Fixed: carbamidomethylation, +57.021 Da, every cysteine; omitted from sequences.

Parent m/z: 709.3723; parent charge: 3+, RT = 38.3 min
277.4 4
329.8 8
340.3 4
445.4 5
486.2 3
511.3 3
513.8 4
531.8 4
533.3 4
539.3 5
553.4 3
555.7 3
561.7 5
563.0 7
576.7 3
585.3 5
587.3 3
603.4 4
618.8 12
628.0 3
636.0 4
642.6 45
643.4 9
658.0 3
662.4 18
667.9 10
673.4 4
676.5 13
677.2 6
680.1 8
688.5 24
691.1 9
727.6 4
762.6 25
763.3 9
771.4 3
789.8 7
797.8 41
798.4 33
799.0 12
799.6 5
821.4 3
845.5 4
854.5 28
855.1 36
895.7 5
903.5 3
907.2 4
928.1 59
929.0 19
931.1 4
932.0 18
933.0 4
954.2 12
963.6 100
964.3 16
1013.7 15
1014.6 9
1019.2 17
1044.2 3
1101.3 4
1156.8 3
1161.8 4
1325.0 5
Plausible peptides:
1. VTAM[Oxidation]LAVTGLNEFAERYPK, firm
Elemental formula: C95H152N24O29S
Theoretical neutral mass: 2125.0878 Da
Precursor mass error: +3.4 ppm
Share of listed intensity explained: 45%
Bond coverage: 7 of 18
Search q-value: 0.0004
Observed mass: 2125.095 Da
Stretches of unproven order: V7-T8, G9-K19
Fragment matches:
ion	m/z
b6-H2O	585.3
b6	603.4
y17 3+	642.6
y11 2+	662.4
b13-H2O 2+	673.4
y18 3+	676.5
y13 2+	762.6
y14 2+	797.8
y15 2+	854.5
y16 2+	928.1
y17 2+	963.6

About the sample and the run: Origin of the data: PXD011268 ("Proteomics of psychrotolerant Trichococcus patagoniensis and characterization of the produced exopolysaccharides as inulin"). Species: Trichococcus patagoniensis. Conditions of this sample: strain: DSM 18806T; material: cells; treatment: growth at 30 °C; extract: French press lysate, in-gel tryptic digest; fraction: gel slice c. Proteins were cut into peptides with trypsin. Instrument: LTQ Orbitrap (fragmentation by CID). MS2 resolution: low (0.5 m/z tolerance).